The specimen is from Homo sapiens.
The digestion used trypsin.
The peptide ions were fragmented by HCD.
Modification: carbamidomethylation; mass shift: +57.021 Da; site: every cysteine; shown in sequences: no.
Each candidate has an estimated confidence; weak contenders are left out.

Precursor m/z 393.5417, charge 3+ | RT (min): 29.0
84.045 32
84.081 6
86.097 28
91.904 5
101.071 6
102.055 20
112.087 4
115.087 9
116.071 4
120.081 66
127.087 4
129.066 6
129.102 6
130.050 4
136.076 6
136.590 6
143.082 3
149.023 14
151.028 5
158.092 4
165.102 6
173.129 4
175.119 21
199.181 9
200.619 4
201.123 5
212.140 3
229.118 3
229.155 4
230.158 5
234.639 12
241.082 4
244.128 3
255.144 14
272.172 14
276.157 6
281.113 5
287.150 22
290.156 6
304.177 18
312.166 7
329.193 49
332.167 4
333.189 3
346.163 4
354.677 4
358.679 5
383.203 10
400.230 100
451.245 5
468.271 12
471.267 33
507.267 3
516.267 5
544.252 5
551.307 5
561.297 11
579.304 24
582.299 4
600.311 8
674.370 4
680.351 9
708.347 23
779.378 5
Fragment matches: y1 175.12 | y2 272.17 | y2 2+ 136.59 | y3 329.19 | y3 2+ 165.10 | y4 400.23 | y4 2+ 200.62 | y5 471.27 | y6 600.31 | y9 2+ 516.27 | b2 304.18 | b3 451.25 | b4 579.30 | b4 2+ 290.16 | b5 708.35 | b5 2+ 354.68 | b6 779.38 | y1-NH3 158.09 | y2-NH3 255.14 | y3-NH3 312.17 | y4-NH3 383.20 | y6-H2O 582.30 | y9-H2O 2+ 507.27 | b2-NH3 287.15 | b4-H2O 561.30 | b5-NH3 2+ 346.16 | a4 551.31 | a5 680.35 | int. AA-CO 115.09 | int. AG 129.07 | int. AA 143.08 | imm. E-H2O 84.05 | imm. Q 101.07 | imm. E 102.06 | imm. R-NH3 112.09 | imm. F 120.08
ID: FRFQEAAGPR
Confidence: almost certain, 99%
Competing matches: none found
PTMs: none; Calculated monoisotopic mass: 1177.5992 Da; Share of listed intensity explained: 76%; Bond coverage: 9 of 9; Taxon: Homo sapiens; Neutral mass: 1177.603 Da